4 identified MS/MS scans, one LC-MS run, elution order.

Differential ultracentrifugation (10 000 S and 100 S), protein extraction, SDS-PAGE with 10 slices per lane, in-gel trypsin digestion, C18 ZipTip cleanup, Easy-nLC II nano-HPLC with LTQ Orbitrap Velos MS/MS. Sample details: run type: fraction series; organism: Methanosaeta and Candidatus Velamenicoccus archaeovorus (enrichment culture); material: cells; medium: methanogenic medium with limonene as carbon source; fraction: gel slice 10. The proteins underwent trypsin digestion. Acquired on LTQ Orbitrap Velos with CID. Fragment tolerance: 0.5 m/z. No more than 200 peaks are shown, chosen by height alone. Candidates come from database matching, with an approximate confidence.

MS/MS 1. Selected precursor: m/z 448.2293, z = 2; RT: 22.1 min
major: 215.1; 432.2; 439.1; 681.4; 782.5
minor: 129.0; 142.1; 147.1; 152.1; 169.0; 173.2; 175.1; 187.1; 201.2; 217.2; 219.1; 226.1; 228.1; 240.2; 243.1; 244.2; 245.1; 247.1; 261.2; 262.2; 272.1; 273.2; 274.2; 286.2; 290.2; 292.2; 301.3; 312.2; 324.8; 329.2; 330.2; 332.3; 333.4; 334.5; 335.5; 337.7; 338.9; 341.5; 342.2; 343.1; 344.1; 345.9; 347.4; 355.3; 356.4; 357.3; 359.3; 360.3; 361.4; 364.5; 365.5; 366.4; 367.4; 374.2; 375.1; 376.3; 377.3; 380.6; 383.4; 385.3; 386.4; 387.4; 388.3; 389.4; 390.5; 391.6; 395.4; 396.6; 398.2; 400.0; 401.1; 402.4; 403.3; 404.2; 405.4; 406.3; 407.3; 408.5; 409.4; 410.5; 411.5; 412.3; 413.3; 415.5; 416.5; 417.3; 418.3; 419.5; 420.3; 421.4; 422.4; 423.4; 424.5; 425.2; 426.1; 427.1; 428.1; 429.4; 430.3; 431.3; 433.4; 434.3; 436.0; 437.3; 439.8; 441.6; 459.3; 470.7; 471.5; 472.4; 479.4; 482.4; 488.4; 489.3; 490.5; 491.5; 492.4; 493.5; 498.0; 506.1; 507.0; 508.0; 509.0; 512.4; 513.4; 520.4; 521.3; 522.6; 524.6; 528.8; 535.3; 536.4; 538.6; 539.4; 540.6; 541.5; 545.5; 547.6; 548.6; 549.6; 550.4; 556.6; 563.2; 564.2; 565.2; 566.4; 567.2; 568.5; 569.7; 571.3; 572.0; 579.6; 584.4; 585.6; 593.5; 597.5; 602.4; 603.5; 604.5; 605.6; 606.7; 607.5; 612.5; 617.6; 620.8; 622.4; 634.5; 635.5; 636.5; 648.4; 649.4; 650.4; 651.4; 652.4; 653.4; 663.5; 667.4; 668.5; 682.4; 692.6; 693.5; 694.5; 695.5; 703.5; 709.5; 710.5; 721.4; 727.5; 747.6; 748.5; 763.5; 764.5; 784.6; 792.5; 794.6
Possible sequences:
- LTDEYVR | 0.98
What each peak is: y1 = 175.1, y2 = 274.2, y3 = 437.3, y4 = 566.4, y5 = 681.4, y6 = 782.5, b2 = 215.1, b5 = 622.4, b6 = 721.4, b3-H2O = 312.2, a2 = 187.1, p-H2O++ = 439.1, y4 isotope = 567.2, y5 isotope = 682.4

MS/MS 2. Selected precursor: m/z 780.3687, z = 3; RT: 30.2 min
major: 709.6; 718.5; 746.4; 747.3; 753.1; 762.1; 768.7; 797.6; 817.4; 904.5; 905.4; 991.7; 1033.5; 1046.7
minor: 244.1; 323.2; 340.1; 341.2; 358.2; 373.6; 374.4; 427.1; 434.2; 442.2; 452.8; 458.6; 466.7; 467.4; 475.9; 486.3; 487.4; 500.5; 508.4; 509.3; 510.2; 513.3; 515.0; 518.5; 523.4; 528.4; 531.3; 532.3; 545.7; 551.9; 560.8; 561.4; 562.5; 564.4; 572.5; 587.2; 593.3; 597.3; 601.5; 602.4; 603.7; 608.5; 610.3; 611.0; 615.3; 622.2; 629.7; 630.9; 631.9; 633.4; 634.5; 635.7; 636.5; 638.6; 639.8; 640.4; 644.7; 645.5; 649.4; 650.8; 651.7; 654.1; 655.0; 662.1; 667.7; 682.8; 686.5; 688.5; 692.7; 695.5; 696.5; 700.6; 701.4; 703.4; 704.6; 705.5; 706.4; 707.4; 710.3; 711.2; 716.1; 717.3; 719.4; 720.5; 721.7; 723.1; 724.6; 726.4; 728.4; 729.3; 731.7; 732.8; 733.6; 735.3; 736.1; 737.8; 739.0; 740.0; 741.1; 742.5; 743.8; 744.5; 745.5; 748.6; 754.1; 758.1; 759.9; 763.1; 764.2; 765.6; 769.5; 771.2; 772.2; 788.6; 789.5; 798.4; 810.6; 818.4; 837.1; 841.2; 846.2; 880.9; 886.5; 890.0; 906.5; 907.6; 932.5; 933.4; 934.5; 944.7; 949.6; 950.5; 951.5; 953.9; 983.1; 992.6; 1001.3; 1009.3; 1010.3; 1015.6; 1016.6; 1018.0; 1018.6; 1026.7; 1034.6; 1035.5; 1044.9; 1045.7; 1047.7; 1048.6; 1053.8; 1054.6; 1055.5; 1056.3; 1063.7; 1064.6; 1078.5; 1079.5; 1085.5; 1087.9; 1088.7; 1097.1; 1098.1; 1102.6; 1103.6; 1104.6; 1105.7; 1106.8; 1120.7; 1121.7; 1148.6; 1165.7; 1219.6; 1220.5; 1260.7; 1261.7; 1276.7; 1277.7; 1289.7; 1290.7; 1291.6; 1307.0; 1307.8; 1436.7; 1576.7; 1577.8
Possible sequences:
- QTQPAGHTEIGWESAPSQEASK | 0.99
What each peak is: y6 = 649.4, y7 = 746.4, y8 = 817.4, y9 = 904.5, y10 = 1033.5, y11 = 1219.6, y11++ = 610.3, y12 = 1276.7, y13++ = 695.5, y14++ = 759.9, y19++ = 991.7, y20++ = 1055.5, b9 = 950.5, b10 = 1063.7, b11 = 1120.7, b12++ = 654.1, b13++ = 718.5, b14++ = 762.1, b15++ = 797.6, b19++ = 1018.0, y7-H2O = 728.4, b5-NH3 = 509.3, b9-NH3 = 933.4, b11-NH3 = 1103.6, b13-H2O++ = 709.6, b14-H2O++ = 753.1, b15-H2O++ = 788.6, y20-H2O++ or b10-NH3 = 1046.7, b5-NH3 isotope = 510.2, y7-H2O isotope = 729.3, y7 isotope = 747.3, y8 isotope = 818.4, y9 isotope = 905.4, b9-NH3 isotope = 934.5, b9 isotope = 951.5, y10 isotope = 1034.6, b10 isotope = 1064.6, b11-NH3 isotope = 1104.6, y11 isotope = 1220.5, y12 isotope = 1277.7

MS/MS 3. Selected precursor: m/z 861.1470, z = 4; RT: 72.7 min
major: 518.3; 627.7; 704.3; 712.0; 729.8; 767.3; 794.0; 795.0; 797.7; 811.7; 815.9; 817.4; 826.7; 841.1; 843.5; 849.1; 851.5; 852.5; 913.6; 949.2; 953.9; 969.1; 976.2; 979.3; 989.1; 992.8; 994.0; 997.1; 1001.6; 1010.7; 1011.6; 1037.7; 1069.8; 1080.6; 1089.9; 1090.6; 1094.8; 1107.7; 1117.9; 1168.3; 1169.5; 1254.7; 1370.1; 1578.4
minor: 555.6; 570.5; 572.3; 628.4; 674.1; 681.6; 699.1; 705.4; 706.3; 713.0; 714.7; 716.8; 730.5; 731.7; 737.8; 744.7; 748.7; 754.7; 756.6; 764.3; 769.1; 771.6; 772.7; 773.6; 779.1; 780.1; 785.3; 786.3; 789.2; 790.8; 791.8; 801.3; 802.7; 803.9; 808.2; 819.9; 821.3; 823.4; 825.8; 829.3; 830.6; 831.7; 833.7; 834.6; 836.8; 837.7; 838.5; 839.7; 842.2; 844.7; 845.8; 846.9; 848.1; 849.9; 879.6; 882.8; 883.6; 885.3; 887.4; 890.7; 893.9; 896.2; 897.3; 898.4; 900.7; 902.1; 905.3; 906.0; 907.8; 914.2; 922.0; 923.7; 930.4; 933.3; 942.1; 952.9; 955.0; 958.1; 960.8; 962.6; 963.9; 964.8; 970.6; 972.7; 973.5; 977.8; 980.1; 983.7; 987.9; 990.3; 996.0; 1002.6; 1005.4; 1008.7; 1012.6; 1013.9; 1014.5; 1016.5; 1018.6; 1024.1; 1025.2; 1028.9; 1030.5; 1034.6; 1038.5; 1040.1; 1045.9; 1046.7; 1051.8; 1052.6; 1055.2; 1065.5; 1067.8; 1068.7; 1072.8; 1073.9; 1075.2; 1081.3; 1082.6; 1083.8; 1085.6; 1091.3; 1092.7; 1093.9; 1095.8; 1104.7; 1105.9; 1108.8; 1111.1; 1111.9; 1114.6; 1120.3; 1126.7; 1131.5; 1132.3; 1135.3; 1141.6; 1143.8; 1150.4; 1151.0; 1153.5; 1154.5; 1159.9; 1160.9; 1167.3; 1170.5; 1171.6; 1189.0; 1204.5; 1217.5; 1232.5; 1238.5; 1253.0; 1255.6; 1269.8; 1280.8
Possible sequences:
- LSSTEYVVEGDDLHFVNNPAM(ox)QQFWDDIR | 0.99
What each peak is: y5 = 704.3, y6 = 851.5, y8 = 1107.7, y9 = 1254.7, y11++ = 712.0, y15++ = 949.2, b8 = 879.6, b14++ = 773.6, b18++ = 1010.7, b20++ = 1094.8, b21++ = 1168.3, y4 or b5 = 518.3, b9 or y16-H2O++ = 1008.7, y5 isotope = 705.4, y6 isotope = 852.5, y8 isotope = 1108.8, y9 isotope = 1255.6

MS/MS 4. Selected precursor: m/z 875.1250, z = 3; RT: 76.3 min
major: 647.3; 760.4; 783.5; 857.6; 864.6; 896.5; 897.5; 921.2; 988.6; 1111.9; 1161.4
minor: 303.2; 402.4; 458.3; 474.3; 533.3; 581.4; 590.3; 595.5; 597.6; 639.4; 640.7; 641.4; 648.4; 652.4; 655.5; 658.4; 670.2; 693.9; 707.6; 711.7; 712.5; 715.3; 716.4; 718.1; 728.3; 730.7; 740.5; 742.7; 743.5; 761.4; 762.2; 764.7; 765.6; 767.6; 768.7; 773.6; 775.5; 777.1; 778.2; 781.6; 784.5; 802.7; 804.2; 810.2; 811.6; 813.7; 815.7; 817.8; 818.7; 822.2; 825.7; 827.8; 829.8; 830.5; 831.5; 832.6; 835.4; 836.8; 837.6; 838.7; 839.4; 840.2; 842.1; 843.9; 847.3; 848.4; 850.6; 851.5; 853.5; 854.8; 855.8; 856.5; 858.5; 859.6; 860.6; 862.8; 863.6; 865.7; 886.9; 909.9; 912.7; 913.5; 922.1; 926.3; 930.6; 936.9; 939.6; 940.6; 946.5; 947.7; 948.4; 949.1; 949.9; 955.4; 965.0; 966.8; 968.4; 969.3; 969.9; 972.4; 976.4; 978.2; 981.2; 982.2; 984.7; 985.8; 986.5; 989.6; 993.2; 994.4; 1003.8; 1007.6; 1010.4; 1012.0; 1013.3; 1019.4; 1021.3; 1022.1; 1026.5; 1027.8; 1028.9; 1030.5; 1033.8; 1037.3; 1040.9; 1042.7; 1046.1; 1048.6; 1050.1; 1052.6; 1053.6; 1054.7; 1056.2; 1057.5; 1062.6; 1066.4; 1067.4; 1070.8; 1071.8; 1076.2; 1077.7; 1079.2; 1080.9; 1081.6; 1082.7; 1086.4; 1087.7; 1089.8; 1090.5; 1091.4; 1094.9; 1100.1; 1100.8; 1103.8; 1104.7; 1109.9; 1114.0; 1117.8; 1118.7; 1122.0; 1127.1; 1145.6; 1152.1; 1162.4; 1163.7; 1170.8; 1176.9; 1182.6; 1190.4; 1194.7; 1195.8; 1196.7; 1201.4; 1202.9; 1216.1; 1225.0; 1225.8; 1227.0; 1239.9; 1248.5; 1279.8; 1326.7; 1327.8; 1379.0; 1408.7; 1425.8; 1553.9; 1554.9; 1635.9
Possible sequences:
- EAGLIDALIPGLEDEVLDINMVQR | 0.99
What each peak is: y2 = 303.2, y4 = 533.3, y5 = 647.3, y6 = 760.4, y8 = 988.6, y15++ = 864.6, y16++ = 921.2, y19++ = 1070.8, y20++ = 1127.1, b8 = 783.5, b9 = 896.5, b12 = 1163.7, b16 = 1635.9, b16++ = 818.7, b21++ = 1111.9, b22++ = 1161.4, y17-H2O++ = 968.4, y5 isotope = 648.4, y6 isotope = 761.4, b8 isotope = 784.5, b9 isotope = 897.5, y8 isotope = 989.6